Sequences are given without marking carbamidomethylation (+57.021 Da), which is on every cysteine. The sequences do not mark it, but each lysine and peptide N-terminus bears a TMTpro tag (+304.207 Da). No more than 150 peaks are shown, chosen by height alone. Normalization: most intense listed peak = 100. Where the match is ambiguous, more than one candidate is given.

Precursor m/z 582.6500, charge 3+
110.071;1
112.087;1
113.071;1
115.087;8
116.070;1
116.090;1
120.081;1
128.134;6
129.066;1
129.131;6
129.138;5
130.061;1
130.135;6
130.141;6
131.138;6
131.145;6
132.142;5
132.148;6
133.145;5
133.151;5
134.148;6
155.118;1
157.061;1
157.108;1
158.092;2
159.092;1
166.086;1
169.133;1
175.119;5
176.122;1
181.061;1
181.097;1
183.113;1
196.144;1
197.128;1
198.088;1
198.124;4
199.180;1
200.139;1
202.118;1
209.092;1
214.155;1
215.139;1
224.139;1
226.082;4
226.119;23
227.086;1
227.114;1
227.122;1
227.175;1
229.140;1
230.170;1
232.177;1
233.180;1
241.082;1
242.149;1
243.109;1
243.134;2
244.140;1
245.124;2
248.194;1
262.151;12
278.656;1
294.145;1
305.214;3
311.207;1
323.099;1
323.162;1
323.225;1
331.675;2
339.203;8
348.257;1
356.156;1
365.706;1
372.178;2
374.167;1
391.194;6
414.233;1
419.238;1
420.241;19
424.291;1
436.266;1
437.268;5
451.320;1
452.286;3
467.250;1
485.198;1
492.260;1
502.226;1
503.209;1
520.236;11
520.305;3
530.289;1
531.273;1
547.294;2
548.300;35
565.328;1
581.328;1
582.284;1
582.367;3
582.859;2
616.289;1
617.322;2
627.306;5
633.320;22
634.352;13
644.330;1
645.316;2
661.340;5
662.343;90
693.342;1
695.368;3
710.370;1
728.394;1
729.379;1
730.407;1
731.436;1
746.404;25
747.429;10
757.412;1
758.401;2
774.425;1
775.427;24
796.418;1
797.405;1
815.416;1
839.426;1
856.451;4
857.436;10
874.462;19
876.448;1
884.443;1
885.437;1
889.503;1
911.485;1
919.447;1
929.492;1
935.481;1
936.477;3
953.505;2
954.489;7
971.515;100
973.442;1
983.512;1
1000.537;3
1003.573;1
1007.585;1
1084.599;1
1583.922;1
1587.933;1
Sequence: DQNLPQILEESR 99%
Chemical formula: C68[13C]7H125N19[15N]2O26
Mass error: +0.1 ppm
Backbone bonds with an ion: 11 of 11
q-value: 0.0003
From protein: Contactin-associated protein 1 (Cntnap1, P97846)
Location: 1368-1379
Species: Rattus norvegicus
Observed mass: 1744.928 Da
Peak identities: 112.087 = Imm-R-NH3; 128.134 = tag reporter; 129.131 = tag reporter; 129.138 = tag reporter; 130.135 = tag reporter; 130.141 = tag reporter; 131.138 = tag reporter; 131.145 = tag reporter; 132.142 = tag reporter; 132.148 = tag reporter; 133.145 = tag reporter; 133.151 = tag reporter; 134.148 = tag reporter; 157.108 = y1-H2O; 158.092 = y1-NH3; 175.119 = y1; 176.122 = y1 isotope; 198.124 = internal PQ-CO; 199.180 = internal IL-CO; 214.155 = internal QI-CO; 215.139 = internal LE-CO; 226.119 = internal PQ; 227.122 = internal PQ isotope; 227.175 = internal IL; 242.149 = internal QI; 243.109 = internal QN; 243.134 = internal LE; 244.140 = y2-H2O; 245.124 = y2-NH3; 262.151 = y2; 305.214 = whole tag; 339.203 = internal LPQ; 372.178 = internal LEE; 374.167 = y3-NH3; 391.194 = y3; 420.241 = b1; 452.286 = internal LPQI; 502.226 = y4-H2O; 503.209 = y4-NH3; 520.236 = y4; 520.305 = a2; 530.289 = b2-H2O; 531.273 = b2-NH3; 548.300 = b2; 581.328 = internal PQILE; 616.289 = y5-NH3; 633.320 = y5; 634.352 = a3; 644.330 = b3-H2O; 645.316 = b3-NH3; 662.343 = b3; 710.370 = internal PQILEE; 728.394 = y6-H2O; 729.379 = y6-NH3; 746.404 = y6; 747.429 = a4; 757.412 = b4-H2O; 758.401 = b4-NH3; 775.427 = b4; 856.451 = y7-H2O; 857.436 = y7-NH3; 874.462 = y7; 953.505 = y8-H2O; 954.489 = y8-NH3; 971.515 = y8; 983.512 = b6-NH3; 1000.537 = b6; 1084.599 = y9

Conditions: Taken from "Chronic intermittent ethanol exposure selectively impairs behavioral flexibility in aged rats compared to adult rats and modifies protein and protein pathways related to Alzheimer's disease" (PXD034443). This sample is of Rattus norvegicus origin. Proteins were cut into peptides with trypsin. The experiment used Q Exactive HF as its mass spectrometer.